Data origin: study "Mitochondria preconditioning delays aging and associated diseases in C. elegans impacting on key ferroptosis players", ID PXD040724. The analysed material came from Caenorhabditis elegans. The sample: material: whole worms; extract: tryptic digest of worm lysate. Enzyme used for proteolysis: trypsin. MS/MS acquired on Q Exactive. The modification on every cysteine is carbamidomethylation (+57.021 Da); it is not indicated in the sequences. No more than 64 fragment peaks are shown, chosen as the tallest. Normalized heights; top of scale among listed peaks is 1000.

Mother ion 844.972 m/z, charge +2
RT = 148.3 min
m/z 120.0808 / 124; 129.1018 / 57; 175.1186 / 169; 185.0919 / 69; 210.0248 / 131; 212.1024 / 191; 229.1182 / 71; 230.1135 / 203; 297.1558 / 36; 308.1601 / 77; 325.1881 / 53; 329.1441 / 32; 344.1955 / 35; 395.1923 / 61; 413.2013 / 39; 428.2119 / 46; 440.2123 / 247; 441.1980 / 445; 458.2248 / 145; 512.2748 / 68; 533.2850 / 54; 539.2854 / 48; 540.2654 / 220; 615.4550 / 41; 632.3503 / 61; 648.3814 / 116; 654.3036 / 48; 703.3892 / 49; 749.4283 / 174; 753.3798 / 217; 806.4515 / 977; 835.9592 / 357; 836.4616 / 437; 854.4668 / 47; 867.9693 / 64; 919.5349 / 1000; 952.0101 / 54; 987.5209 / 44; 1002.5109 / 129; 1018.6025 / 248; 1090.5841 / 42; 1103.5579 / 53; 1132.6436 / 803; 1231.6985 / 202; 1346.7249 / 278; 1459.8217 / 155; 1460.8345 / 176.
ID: QTIDVNVLGTFNVIR, probability 0.99
PTMs: none
Molecular formula: C75H125N21O23
Bond coverage: 9 of 14
From protein: 3-hydroxyacyl-CoA dehydrogenase type-2 (ard-1, Q19102)
Species: Caenorhabditis elegans
Stretches of unproven order: Q1-T2, I3-D4, F11-I14
Interpreted peaks: imm F (120.0808) | y1 (175.1186) | b2-H2O (212.1024) | internal-ID (229.1182) | b2 (230.1135) | b3-H2O (325.1881) | internal-DVN (329.1441) | internal-DVNV (428.2119) | b4-H2O (440.2123) | b4-NH3 (441.1980) | b4 (458.2248) | b5-H2O (539.2854) | b5-NH3 (540.2654) | y5 (648.3814) | b6-NH3 (654.3036) | y6 (749.4283) | b7-NH3 (753.3798) | y7 (806.4515) | prec-H2O 2+ (835.9592) | prec-NH3 2+ (836.4616) | y8 (919.5349) | y9 (1018.6025) | y10 (1132.6436) | y13 (1459.8217) | y13 M+1 (1460.8345)